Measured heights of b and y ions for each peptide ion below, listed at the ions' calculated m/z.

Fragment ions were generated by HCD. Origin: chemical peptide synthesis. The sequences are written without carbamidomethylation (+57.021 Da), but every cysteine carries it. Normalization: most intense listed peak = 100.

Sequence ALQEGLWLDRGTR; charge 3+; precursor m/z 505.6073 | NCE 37
175.119/28 = y1
185.128/23 = b2
245.148/50 = y4²⁺
276.167/2 = y2
302.662/10 = y5²⁺
313.187/4 = b3
333.188/16 = y3
359.204/17 = y6²⁺
452.243/50 = y7²⁺
489.289/19 = y4
508.785/8 = y8²⁺
537.296/100 = y9²⁺
601.817/76 = y10²⁺
604.316/3 = y5
665.847/94 = y11²⁺
722.389/6 = y12²⁺
903.480/2 = y7

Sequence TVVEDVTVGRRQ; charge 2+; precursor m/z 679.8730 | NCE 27
147.076/8 = y1
201.123/24 = b2
300.192/7 = b3
303.178/4 = y2
408.246/100 = y7²⁺
429.234/3 = b4
465.759/26 = y8²⁺
516.300/3 = y4
530.281/4 = y9²⁺
544.261/8 = b5
579.815/12 = y10²⁺
606.838/36 = b11²⁺
643.330/4 = b6
716.416/5 = y6
744.377/3 = b7
815.485/5 = y7
930.512/3 = y8
1056.568/4 = b10
1059.554/3 = y9
1158.623/3 = y10

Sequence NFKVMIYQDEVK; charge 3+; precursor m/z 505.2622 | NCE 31
147.113/23 = y1
246.181/25 = y2
262.119/7 = b2
310.665/1 = b5²⁺
375.224/12 = y3
390.214/9 = b3
391.190/11 = y6²⁺
489.282/36 = b4
490.251/46 = y4
618.309/65 = y5
620.323/63 = b5
626.834/8 = y10²⁺
700.368/4 = y11²⁺
733.407/32 = b6
781.373/100 = y6
894.457/17 = y7
896.470/5 = b7
1025.497/12 = y8
1124.566/7 = y9

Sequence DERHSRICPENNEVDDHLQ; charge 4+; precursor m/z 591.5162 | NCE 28
147.076/38 = y1
245.077/4 = b2
260.160/4 = y2
269.622/1 = b4²⁺
314.140/2 = y5²⁺
352.166/4 = b8³⁺
363.674/6 = y6²⁺
391.189/2 = b6²⁺
397.219/9 = y3
427.532/8 = b10³⁺
428.196/2 = y7²⁺
465.546/12 = b11³⁺
503.560/19 = b12³⁺
512.246/17 = y4
527.746/31 = b8²⁺
546.574/17 = b13³⁺
576.272/6 = b9²⁺
580.265/17 = y14³⁺
609.276/6 = y15³⁺
627.273/100 = y5
640.794/51 = b10²⁺
697.815/84 = b11²⁺
726.342/68 = y6
754.837/90 = b12²⁺
819.358/64 = b13²⁺
855.384/11 = y7

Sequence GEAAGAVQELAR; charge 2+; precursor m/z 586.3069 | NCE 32
175.119/11 = y1
187.071/60 = b2
246.156/9 = y2
258.108/65 = b3
329.146/7 = b4
358.208/9 = y6²⁺
359.240/9 = y3
386.167/3 = b5
422.238/1 = y8²⁺
457.204/6 = b6
457.756/3 = y9²⁺
488.283/15 = y4
493.275/2 = y10²⁺
556.273/2 = b7
616.341/43 = y5
715.410/48 = y6
786.447/20 = y7
843.468/100 = y8
914.505/38 = y9
985.543/20 = y10